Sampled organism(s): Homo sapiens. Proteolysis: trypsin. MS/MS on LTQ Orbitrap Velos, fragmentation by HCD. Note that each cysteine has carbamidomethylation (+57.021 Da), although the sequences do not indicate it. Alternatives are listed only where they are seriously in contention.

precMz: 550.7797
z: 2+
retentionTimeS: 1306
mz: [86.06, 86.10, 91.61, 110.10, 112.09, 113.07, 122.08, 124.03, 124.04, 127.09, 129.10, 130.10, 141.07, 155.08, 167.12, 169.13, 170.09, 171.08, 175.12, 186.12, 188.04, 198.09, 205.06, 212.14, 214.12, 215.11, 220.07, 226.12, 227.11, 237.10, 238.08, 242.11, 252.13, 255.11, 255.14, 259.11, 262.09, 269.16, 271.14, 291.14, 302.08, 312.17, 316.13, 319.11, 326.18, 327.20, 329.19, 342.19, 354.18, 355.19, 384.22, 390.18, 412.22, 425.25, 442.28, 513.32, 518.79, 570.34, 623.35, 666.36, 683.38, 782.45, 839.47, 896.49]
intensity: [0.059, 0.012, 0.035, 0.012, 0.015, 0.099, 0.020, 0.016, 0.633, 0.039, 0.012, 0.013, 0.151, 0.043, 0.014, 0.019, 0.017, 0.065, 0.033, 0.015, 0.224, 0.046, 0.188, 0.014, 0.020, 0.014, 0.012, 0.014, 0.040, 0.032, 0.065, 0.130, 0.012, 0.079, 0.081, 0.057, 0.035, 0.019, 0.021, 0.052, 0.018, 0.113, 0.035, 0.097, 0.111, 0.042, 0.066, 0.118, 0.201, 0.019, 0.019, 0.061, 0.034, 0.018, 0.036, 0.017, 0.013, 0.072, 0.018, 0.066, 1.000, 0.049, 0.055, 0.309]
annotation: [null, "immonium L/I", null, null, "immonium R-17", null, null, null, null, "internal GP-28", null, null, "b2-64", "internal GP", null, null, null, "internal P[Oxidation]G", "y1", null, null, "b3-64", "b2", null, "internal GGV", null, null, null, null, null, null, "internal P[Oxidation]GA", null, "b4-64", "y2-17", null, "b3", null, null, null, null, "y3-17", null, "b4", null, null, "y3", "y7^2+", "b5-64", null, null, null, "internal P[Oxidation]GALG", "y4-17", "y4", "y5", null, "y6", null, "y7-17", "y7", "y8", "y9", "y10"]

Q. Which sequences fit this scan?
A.
1) GM[Oxidation]GGVP[Oxidation]GALGPR | 90%

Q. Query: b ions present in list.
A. b2, b3 and b4.

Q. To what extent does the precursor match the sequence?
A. That is an error of +0.4 ppm, since the calculated m/z is 550.7795.